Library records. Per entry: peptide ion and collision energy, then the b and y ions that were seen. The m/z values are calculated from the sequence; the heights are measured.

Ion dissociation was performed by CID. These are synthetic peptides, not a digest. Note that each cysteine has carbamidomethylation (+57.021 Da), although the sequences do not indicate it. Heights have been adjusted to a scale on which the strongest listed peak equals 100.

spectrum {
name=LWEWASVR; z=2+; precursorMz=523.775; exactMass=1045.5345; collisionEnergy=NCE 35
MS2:
m/z=175.119, y=3, assignment=y1
m/z=274.187, y=3, assignment=y2
m/z=300.171, y=50, assignment=b2
m/z=361.219, y=13, assignment=y3
m/z=429.213, y=17, assignment=b3
m/z=432.257, y=20, assignment=y4
m/z=467.233, y=6, assignment=y7^2+
m/z=615.293, y=6, assignment=b4
m/z=618.336, y=39, assignment=y5
m/z=686.330, y=6, assignment=b5
m/z=747.378, y=100, assignment=y6
m/z=872.430, y=2, assignment=b7
m/z=933.458, y=3, assignment=y7
}

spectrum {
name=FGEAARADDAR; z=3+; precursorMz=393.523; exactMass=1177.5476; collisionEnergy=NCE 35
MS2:
m/z=175.119, y=2, assignment=y1
m/z=205.097, y=12, assignment=b2
m/z=246.156, y=28, assignment=y2
m/z=316.661, y=3, assignment=b6^2+
m/z=334.140, y=5, assignment=b3
m/z=352.178, y=4, assignment=y6^2+
m/z=361.183, y=2, assignment=y3
m/z=387.696, y=5, assignment=y7^2+
m/z=405.177, y=1, assignment=b4
m/z=409.693, y=1, assignment=b8^2+
m/z=423.215, y=22, assignment=y8^2+
m/z=467.207, y=13, assignment=b9^2+
m/z=476.214, y=2, assignment=b5
m/z=487.736, y=40, assignment=y9^2+
m/z=516.247, y=100, assignment=y10^2+
m/z=547.247, y=1, assignment=y5
}

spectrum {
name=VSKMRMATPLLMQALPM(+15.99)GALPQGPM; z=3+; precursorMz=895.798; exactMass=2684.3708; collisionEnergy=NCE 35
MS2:
m/z=304.133, y=3, assignment=y3
m/z=453.238, y=3, assignment=b8^2+
m/z=529.244, y=24, assignment=y5
m/z=558.307, y=4, assignment=b10^2+
m/z=614.849, y=12, assignment=b11^2+
m/z=642.328, y=5, assignment=y6
m/z=680.369, y=15, assignment=b12^2+
m/z=744.398, y=9, assignment=b13^2+
m/z=779.917, y=15, assignment=b14^2+
m/z=804.422, y=3, assignment=b7
m/z=836.459, y=45, assignment=b15^2+
m/z=905.470, y=4, assignment=b8
m/z=958.503, y=2, assignment=b17^2+
m/z=987.014, y=2, assignment=b18^2+
m/z=1014.475, y=28, assignment=y10
m/z=1022.532, y=11, assignment=b19^2+
m/z=1079.074, y=100, assignment=b20^2+
m/z=1127.559, y=8, assignment=y11
m/z=1191.630, y=37, assignment=b22^2+
m/z=1198.596, y=4, assignment=y12
m/z=1220.141, y=38, assignment=b23^2+
m/z=1326.654, y=6, assignment=y13
m/z=1457.695, y=4, assignment=y14
m/z=1570.779, y=1, assignment=y15
}

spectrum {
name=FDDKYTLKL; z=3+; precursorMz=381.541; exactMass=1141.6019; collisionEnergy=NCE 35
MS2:
m/z=132.102, y=3, assignment=y1
m/z=237.668, y=3, assignment=y4^2+
m/z=260.197, y=3, assignment=y2
m/z=263.103, y=12, assignment=b2
m/z=319.200, y=5, assignment=y5^2+
m/z=335.148, y=4, assignment=b5^2+
m/z=373.281, y=12, assignment=y3
m/z=440.761, y=42, assignment=y7^2+
m/z=474.329, y=11, assignment=y4
m/z=498.274, y=100, assignment=y8^2+
m/z=506.225, y=7, assignment=b4
m/z=637.392, y=3, assignment=y5
m/z=883.420, y=2, assignment=b7
}

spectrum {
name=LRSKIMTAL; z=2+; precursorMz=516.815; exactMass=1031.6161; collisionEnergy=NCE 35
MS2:
m/z=203.139, y=10, assignment=y2
m/z=270.192, y=10, assignment=b2
m/z=299.705, y=1, assignment=b5^2+
m/z=304.187, y=22, assignment=y3
m/z=357.224, y=2, assignment=b3
m/z=365.226, y=8, assignment=b6^2+
m/z=415.749, y=19, assignment=b7^2+
m/z=435.227, y=11, assignment=y4
m/z=451.268, y=79, assignment=b8^2+
m/z=460.273, y=100, assignment=y8^2+
m/z=485.319, y=20, assignment=b4
m/z=598.404, y=29, assignment=b5
m/z=729.444, y=62, assignment=b6
m/z=763.438, y=6, assignment=y7
m/z=830.492, y=9, assignment=b7
m/z=901.529, y=4, assignment=b8
}